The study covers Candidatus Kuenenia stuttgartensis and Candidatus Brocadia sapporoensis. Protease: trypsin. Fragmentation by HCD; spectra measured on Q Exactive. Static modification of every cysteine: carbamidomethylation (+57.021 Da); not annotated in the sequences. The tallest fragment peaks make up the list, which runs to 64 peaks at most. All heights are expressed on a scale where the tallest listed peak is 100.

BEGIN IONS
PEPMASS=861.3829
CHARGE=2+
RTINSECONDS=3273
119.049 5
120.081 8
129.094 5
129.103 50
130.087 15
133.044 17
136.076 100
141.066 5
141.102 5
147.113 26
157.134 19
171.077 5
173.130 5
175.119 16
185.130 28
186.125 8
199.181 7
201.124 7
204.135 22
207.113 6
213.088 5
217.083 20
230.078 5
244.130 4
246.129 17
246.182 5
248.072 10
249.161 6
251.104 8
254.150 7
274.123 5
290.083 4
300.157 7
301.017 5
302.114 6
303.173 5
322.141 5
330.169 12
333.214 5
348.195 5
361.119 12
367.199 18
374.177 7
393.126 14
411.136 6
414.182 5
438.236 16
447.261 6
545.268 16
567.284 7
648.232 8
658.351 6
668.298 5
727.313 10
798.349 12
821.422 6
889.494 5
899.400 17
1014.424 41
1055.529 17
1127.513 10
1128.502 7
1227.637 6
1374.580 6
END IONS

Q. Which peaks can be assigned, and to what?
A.
129.10: y1-H2O
130.09: y1-NH3
133.04: Imm-C(cam)
136.08: Imm-Y
147.11: y1
157.13: a2
185.13: b2
186.13: y2-H2O
204.14: y2
217.08: N[Deamidated]T internal
246.13: CI-CO internal
248.07: SC internal
251.10: YS internal
274.12: CI internal
290.08: CE internal
322.14: AYS internal
330.17: IN[Deamidated]T internal
348.20: b3
361.12: ACE internal
367.20: y3
393.13: YSC-H2O internal
411.14: YSC internal
438.24: y4
567.28: y5
727.31: y6
798.35: y7
899.40: y8
1014.42: y9
1127.51: y10
1374.58: y12

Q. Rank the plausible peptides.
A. IAYSCIN[Deamidated]TACEAYGK
Probability: 99%
Not ruled out: none